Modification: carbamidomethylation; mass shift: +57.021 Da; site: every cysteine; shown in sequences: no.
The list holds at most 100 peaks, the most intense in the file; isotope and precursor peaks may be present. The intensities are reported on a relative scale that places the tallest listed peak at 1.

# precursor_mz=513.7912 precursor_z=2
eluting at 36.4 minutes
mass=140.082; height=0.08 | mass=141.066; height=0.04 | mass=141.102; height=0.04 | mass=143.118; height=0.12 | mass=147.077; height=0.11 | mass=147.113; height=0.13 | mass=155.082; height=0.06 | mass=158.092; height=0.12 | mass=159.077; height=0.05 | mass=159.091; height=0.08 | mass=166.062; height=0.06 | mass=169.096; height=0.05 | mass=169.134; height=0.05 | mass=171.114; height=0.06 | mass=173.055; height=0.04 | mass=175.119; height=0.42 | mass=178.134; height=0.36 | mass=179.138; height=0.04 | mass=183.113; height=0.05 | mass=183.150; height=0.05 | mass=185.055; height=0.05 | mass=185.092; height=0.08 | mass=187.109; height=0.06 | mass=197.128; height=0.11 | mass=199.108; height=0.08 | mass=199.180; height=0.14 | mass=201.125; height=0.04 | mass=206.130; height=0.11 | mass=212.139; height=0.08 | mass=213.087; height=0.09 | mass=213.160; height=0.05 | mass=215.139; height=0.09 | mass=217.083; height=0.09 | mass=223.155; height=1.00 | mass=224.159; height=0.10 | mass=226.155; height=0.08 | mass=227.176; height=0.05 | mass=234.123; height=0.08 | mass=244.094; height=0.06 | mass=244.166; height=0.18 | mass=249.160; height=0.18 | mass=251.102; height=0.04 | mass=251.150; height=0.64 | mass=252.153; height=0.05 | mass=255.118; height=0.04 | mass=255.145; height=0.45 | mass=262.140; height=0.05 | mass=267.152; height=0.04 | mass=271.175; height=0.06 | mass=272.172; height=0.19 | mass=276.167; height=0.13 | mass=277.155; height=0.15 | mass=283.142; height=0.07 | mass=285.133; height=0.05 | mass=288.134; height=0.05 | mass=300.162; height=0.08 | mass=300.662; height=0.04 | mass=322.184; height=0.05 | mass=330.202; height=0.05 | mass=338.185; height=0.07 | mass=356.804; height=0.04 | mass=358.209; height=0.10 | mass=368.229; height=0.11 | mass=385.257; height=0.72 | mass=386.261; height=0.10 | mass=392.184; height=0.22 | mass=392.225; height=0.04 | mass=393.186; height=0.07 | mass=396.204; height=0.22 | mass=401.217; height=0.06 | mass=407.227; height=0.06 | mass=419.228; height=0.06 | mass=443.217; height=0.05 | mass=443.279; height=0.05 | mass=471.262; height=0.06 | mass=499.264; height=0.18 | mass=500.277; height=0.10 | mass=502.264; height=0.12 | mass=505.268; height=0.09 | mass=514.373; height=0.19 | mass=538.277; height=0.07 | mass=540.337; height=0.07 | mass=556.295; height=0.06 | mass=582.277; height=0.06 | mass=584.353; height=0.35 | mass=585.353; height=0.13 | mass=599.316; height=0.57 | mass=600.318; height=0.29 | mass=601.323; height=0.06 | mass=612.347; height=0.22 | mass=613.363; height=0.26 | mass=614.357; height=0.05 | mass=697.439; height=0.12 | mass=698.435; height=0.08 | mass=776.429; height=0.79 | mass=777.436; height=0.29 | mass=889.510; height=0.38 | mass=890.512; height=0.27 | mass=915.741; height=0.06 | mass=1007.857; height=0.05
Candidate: HLYLDLPR
Confidence: near certain, 99%
Elemental formula: C48H75N13O12 | Theoretical neutral mass: 1025.5658 Da | Precursor error: +2.0 ppm | Cleavages seen: 7 of 7
Fragment matches: 158.092 is y1-NH3, 175.119 is y1, 223.155 is a2, 224.159 is a2+i, 249.160 is int. LY-CO, 251.150 is b2, 252.153 is b2+i, 255.145 is y2-NH3, 272.172 is y2, 277.155 is int. LY, 368.229 is y3-NH3, 385.257 is y3, 386.261 is y3+i, 392.184 is int. YLD, 393.186 is int. YLD+i, 396.204 is b3-H2O, 500.277 is y4, 505.268 is int. LYLD, 613.363 is y5, 776.429 is y6, 777.436 is y6+i, 889.510 is y7, 890.512 is y7+i

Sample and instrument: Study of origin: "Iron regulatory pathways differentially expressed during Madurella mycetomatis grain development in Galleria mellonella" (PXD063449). organism=Madurella mycetomatis. Madurella mycetomatis grain formation was studied in a Galleria mellonella larval infection model by transcriptomics. Sample conditions: strain: MM55; material: mycelia; treatment: iron limitation; time: 7 days; medium: iron-deplete yeast nitrogen base with glucose and glutamine, pH 6.5; extract: SDS lysate, FASP tryptic digest. Digestion of the proteins employed trypsin. MS2 spectra: HCD, acquired on Q Exactive.